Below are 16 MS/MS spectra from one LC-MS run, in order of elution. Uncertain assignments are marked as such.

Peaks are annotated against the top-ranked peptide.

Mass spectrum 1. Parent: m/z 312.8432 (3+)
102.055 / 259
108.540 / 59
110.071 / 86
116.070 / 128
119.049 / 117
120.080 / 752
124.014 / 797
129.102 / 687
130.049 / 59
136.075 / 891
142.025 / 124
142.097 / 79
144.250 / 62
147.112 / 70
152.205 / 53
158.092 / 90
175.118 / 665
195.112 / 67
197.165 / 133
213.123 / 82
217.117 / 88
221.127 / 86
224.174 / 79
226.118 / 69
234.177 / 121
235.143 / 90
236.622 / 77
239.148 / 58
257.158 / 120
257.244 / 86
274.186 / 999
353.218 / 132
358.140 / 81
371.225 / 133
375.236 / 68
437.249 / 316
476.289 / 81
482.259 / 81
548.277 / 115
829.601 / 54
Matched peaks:
175.12 → y1 +R
274.19 → y2 +V
437.25 → y3 +Y
371.23 → b3 +KIE
158.09 → y1-NH3
257.16 → y2-NH3
548.28 → y4-H2O
224.17 → b2-H2O
353.22 → b3-H2O
482.26 → b4-H2O
102.06 → Imm-E
136.08 → Imm-Y
Leading candidate: KIEEYVR
Certainty: very likely

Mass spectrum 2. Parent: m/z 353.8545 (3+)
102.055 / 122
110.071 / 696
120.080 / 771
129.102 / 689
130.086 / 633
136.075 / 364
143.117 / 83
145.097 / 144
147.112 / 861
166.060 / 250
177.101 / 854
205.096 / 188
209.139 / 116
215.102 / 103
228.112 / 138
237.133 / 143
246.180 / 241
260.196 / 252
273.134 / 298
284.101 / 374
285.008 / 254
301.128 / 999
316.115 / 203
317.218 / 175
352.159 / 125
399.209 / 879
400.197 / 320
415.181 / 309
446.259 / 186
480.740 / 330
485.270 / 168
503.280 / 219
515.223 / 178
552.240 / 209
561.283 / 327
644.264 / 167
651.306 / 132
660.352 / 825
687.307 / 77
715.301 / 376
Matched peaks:
147.11 → y1 +K
246.18 → y2 +V
317.22 → y3 +A
446.26 → y4 +E
561.28 → y5 +D
660.35 → y6 +V
399.21 → y7++ +H
480.74 → y8++ +Y
400.20 → b3 +VYH
129.10 → y1-H2O
130.09 → y1-NH3
209.14 → int(HV-CO)
215.10 → int(VD)
237.13 → int(HV)
273.13 → int(YH-CO)
301.13 → int(YH)
316.12 → int(DEA)
352.16 → int(HVD)
415.18 → int(VDEA)
515.22 → int(YHVD)
102.06 → Imm-E
110.07 → Imm-H
136.08 → Imm-Y
Leading candidate: VYHVDEAVK
Certainty: near certain

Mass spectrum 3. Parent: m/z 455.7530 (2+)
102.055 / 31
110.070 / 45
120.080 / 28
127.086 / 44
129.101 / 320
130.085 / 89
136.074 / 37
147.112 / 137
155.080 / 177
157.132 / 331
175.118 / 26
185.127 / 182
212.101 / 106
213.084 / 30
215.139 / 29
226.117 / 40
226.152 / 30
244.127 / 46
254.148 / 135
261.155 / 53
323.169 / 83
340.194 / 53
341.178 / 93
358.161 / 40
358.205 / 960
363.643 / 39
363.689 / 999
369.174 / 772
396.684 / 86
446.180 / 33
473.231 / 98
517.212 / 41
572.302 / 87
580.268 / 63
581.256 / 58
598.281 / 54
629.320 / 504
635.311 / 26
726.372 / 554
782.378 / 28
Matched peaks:
147.11 → y1 +K
261.16 → y2 +N
358.21 → y3 +P
473.23 → y4 +D
572.30 → y5 +V
629.32 → y6 +G
726.37 → y7 +P
363.69 → y7++
185.13 → b2 +LA
129.10 → y1-H2O
130.09 → y1-NH3
244.13 → y2-NH3
340.19 → y3-H2O
341.18 → y3-NH3
157.13 → a2
127.09 → int(PG-CO)
155.08 → int(PG)
212.10 → int(PN)
213.08 → int(DP)
226.12 → int(APG)
254.15 → int(PGV)
369.17 → int(PGVD)
580.27 → int(PGVDPN)
Leading candidate: LAPGVDPNK
Certainty: near certain

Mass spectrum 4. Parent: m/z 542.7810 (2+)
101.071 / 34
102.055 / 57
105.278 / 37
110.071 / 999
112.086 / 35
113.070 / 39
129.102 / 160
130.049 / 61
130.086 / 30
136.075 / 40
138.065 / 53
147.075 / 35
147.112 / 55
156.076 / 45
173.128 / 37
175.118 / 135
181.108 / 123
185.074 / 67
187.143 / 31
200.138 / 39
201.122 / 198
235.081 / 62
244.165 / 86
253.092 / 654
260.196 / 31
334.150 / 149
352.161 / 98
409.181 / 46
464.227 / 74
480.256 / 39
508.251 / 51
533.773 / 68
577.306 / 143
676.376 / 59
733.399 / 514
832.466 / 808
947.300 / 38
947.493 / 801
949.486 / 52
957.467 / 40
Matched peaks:
175.12 → y1 +R
464.23 → y4 +SMA
577.31 → y5 +L
676.38 → y6 +V
733.40 → y7 +G
832.47 → y8 +V
947.49 → y9 +D
253.09 → b2 +HD
352.16 → b3 +V
409.18 → b4 +G
508.25 → b5 +V
235.08 → b2-H2O
334.15 → b3-H2O
480.26 → a5
533.77 → parent-H2O++
173.13 → int(LS-CO)
201.12 → int(LS)
110.07 → Imm-H
112.09 → Imm-R-NH3
Leading candidate: HDVGVLSMAR
Certainty: near certain

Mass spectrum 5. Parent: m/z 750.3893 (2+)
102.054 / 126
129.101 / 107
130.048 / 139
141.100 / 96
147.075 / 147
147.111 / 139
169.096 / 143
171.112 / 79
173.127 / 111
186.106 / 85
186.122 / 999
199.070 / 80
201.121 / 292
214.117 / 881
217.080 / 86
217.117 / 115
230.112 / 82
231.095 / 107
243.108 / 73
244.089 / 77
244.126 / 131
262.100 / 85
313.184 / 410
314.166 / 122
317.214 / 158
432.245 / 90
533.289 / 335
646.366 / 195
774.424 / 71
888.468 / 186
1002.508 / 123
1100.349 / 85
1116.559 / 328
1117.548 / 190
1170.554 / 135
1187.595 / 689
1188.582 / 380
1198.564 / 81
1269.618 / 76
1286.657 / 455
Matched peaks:
147.11 → y1 +K
317.21 → y3 +GI
432.25 → y4 +D
533.29 → y5 +T
646.37 → y6 +I
774.42 → y7 +Q
888.47 → y8 +N
1002.51 → y9 +N
1116.56 → y10 +N
1187.60 → y11 +A
1286.66 → y12 +V
214.12 → b2 +NV
313.18 → b3 +V
129.10 → y1-H2O
1170.55 → y11-NH3
1269.62 → y12-NH3
186.12 → a2
171.11 → int(VA)
199.07 → int(TD-H2O)
217.08 → int(TD)
243.11 → int(NQ)
Leading candidate: NVVANNNQITDGIK
Certainty: very likely

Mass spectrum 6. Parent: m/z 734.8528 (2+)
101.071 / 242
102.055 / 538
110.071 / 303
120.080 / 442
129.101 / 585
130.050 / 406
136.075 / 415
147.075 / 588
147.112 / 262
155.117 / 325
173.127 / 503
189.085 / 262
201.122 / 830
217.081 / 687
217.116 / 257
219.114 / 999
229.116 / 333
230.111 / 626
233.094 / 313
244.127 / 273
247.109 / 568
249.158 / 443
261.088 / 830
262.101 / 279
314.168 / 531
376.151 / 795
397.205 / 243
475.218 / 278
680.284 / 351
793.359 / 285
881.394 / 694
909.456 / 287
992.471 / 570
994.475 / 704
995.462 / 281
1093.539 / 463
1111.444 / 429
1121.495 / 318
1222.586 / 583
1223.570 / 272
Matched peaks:
147.11 → y1 +K
881.39 → y7
994.48 → y8 +I
1093.54 → y9 +V
1222.59 → y10 +E
247.11 → b2 +M(ox)V
376.15 → b3 +E
475.22 → b4 +V
129.10 → y1-H2O
244.13 → y2-H2O
219.11 → a2
101.07 → Imm-Q
102.06 → Imm-E
120.08 → Imm-F
Leading candidate: M(ox)VEVITEQNFDK
Certainty: very likely

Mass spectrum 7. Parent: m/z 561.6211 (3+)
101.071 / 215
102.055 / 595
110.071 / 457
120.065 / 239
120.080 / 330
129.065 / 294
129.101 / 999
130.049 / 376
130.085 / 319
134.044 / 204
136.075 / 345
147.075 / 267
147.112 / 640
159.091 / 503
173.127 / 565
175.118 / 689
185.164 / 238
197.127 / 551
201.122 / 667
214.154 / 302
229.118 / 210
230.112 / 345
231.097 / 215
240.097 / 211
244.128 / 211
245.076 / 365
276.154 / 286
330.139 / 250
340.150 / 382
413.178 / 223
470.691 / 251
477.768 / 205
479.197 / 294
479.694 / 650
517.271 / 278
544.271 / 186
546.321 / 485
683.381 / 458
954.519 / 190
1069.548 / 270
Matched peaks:
147.11 → y1 +K
546.32 → y5
683.38 → y6 +H
954.52 → y9 +GTI
477.77 → y9++
1069.55 → y10 +D
129.10 → y1-H2O
130.09 → y1-NH3
340.15 → b3-NH3
101.07 → a1
214.15 → a2
110.07 → Imm-H
159.09 → Imm-W
Leading candidate: QIDAWDGTIHGQTIK
Certainty: very likely

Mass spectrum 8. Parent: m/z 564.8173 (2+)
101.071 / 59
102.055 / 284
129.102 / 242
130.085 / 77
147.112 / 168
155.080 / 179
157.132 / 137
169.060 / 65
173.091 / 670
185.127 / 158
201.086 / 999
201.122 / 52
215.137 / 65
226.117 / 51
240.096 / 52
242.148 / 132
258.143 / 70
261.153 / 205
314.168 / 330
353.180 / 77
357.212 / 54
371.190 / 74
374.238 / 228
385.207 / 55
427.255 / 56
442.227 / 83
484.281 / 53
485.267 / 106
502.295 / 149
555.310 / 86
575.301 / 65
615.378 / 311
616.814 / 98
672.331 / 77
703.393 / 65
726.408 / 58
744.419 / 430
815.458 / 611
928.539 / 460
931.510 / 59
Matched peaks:
147.11 → y1 +K
261.15 → y2 +N
374.24 → y3 +L
502.30 → y4 +Q
615.38 → y5 +L
744.42 → y6 +E
815.46 → y7 +A
928.54 → y8 +L
201.09 → b2 +AE
314.17 → b3 +L
385.21 → b4 +A
129.10 → y1-H2O
130.09 → y1-NH3
357.21 → y3-NH3
484.28 → y4-H2O
485.27 → y4-NH3
726.41 → y6-H2O
173.09 → a2
157.13 → int(LA-CO)
185.13 → int(LA)
242.15 → int(LQ)
353.18 → int(ELQ-H2O)
371.19 → int(ELQ)
427.26 → int(LAEL)
442.23 → int(AELQ)
101.07 → Imm-Q
102.06 → Imm-E
Leading candidate: AELAELQLNK
Certainty: near certain

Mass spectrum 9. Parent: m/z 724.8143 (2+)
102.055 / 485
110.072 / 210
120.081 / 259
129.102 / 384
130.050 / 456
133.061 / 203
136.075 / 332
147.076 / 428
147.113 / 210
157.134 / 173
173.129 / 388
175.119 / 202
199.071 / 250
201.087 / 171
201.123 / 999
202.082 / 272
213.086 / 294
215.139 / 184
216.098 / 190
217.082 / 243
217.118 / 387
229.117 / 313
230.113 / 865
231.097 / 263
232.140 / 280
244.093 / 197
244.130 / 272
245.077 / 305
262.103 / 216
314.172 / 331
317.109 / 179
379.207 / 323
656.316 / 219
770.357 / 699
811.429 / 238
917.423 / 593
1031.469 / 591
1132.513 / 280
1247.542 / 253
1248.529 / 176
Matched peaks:
175.12 → y1 +R
232.14 → y2 +G
379.21 → y3 +F
656.32 → y5 +NY
770.36 → y6 +N
917.42 → y7 +F
1031.47 → y8 +N
1132.51 → y9 +T
1247.54 → y10 +D
202.08 → b2 +SN
317.11 → b3 +D
120.08 → Imm-F
136.08 → Imm-Y
Leading candidate: SNDTNFNNYFGR
Certainty: near certain

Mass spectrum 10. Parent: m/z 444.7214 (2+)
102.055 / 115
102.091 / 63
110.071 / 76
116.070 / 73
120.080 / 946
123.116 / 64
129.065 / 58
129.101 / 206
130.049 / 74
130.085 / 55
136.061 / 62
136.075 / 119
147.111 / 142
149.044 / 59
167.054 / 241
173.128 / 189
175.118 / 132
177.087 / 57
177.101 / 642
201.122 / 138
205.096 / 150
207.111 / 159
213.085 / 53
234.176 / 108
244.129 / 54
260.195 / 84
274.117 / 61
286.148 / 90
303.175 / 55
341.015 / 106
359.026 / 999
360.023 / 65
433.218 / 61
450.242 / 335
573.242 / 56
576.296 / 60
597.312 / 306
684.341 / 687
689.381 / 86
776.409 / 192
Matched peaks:
175.12 → y1 +R
303.18 → y2 +Q
450.24 → y3 +F
597.31 → y4 +F
684.34 → y5 +S
205.10 → b2 +GF
286.15 → y2-NH3
433.22 → y3-NH3
274.12 → b3-H2O
177.10 → a2
120.08 → Imm-F
Leading candidate: GFSFFQR
Certainty: near certain

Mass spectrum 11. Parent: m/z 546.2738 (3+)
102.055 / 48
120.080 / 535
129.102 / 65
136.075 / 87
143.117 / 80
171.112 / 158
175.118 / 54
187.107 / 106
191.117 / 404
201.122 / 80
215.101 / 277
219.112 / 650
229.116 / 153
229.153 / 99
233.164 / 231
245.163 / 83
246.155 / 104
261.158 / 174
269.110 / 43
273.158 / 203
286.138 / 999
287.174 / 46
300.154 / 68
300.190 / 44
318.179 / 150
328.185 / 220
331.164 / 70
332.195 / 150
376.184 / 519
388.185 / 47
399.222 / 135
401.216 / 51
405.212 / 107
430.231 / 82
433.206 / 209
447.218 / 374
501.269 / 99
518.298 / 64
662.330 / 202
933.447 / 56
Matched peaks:
662.33 → y6
933.45 → y9 +DGV
405.21 → b4
129.10 → y1-H2O
102.06 → Imm-E
136.08 → Imm-Y
Leading candidate: AAYVEAVDGVSEDALK
Certainty: toss-up

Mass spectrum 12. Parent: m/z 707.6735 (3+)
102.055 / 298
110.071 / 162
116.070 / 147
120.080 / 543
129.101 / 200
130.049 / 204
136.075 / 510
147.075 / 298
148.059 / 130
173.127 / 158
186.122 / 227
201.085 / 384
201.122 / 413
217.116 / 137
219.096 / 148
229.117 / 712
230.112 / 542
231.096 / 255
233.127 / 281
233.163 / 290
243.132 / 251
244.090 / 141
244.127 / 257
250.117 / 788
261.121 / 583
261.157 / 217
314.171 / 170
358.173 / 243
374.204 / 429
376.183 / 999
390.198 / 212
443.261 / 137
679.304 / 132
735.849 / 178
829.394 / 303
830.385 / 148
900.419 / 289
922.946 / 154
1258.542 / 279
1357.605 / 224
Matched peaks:
829.39 → y7
900.42 → y8 +A
1258.54 → y11 +DNE
1357.61 → y12 +V
679.30 → y12++
735.85 → y13++ +I
250.12 → a2
374.20 → int(PYI)
102.06 → Imm-E
110.07 → Imm-H
136.08 → Imm-Y
Leading candidate: NYPYIIVDNEAGMEHISR
Certainty: very likely

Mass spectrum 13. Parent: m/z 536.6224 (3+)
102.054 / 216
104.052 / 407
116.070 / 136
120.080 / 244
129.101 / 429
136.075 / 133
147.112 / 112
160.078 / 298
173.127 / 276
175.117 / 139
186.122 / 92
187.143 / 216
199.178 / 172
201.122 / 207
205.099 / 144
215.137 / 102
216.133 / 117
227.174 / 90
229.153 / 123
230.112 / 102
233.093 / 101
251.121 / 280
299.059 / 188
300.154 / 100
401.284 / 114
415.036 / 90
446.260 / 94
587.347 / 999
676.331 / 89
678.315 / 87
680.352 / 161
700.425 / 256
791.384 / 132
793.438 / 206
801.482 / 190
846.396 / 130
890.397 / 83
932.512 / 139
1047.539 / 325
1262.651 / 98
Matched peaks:
175.12 → y1 +R
401.28 → y3 +LL
587.35 → y5 +GE
700.43 → y6 +I
801.48 → y7 +T
932.51 → y8 +M
1047.54 → y9 +D
1262.65 → y11 +SK
233.09 → b2 +MT
676.33 → b6
890.40 → b8-H2O
205.10 → a2
300.15 → int(IGE)
102.05 → Imm-E
104.05 → Imm-M
Leading candidate: MTISKDMTIGELLR
Certainty: near certain

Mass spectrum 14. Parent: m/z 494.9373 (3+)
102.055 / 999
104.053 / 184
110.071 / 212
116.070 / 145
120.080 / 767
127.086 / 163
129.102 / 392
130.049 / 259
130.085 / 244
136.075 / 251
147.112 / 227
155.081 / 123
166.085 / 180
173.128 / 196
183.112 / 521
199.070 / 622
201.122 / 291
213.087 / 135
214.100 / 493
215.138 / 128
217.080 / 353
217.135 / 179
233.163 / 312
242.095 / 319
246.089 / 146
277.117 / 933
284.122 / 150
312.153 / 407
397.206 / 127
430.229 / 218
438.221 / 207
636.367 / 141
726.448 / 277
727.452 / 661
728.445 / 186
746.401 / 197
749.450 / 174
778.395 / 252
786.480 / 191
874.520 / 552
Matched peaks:
147.11 → y1 +K
786.48 → y6
155.08 → b2 +GP
284.12 → b3 +E
129.10 → y1-H2O
130.09 → y1-NH3
127.09 → a2
102.06 → Imm-E
110.07 → Imm-H
136.08 → Imm-Y
Leading candidate: GPEGNIEYLLHLK
Certainty: very likely

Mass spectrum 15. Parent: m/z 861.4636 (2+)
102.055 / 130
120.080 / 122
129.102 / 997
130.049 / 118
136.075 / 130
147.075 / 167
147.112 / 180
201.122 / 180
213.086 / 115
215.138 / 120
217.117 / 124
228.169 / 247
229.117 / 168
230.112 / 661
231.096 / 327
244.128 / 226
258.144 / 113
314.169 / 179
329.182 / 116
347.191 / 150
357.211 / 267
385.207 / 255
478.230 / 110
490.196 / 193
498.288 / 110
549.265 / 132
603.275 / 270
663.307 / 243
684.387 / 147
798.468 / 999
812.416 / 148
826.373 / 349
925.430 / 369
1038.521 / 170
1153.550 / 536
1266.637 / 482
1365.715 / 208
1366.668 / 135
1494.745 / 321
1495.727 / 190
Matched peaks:
147.11 → y1 +K
347.19 → y3 +AE
478.23 → y4 +M
549.27 → y5 +A
663.31 → y6 +N
826.37 → y7 +Y
925.43 → y8 +V
1038.52 → y9 +L
1153.55 → y10 +D
1266.64 → y11 +L
1365.72 → y12 +V
1494.75 → y13 +E
228.17 → b2 +VK
357.21 → b3 +E
684.39 → b6 +VLD
129.10 → y1-H2O
258.14 → y2-H2O
329.18 → y3-H2O
201.12 → int(EV-CO)
229.12 → int(EV)
102.06 → Imm-E
136.08 → Imm-Y
Leading candidate: VKEVLDLVYNAMAEK
Certainty: near certain

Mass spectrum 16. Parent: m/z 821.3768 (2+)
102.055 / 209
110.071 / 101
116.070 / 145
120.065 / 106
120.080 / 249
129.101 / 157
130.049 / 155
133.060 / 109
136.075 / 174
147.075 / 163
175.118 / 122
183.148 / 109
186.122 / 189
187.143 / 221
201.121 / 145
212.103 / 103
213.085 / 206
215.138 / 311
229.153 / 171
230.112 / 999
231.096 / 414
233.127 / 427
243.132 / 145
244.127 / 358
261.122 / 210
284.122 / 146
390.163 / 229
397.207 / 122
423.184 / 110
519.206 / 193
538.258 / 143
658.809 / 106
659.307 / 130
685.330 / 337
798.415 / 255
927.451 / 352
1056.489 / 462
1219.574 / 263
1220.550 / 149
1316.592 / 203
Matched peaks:
175.12 → y1 +R
538.26 → y4 +EAY
685.33 → y5 +F
798.42 → y6 +L
927.45 → y7 +E
1056.49 → y8 +E
1219.57 → y9 +Y
1316.59 → y10 +P
658.81 → y10++
423.18 → b4
390.16 → int(PYE)
519.21 → int(PYEE)
102.06 → Imm-E
120.08 → Imm-F
136.08 → Imm-Y
659.31 → y10++ 13C
Leading candidate: (pyro)-QDVPYEELFEAYR
Certainty: near certain

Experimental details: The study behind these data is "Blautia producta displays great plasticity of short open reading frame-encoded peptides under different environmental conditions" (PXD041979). Sample organism: Blautia producta ATCC 27340 = DSM 2950. Experimental condition: strain: DSM 2950; genome: CP039126; material: cells; time: exponential phase; medium: YCFA; extract: low-molecular-weight fraction, basic depletion (ACN/TEAB). Proteins were cut into peptides with trypsin. The experiment used HCD for fragmentation.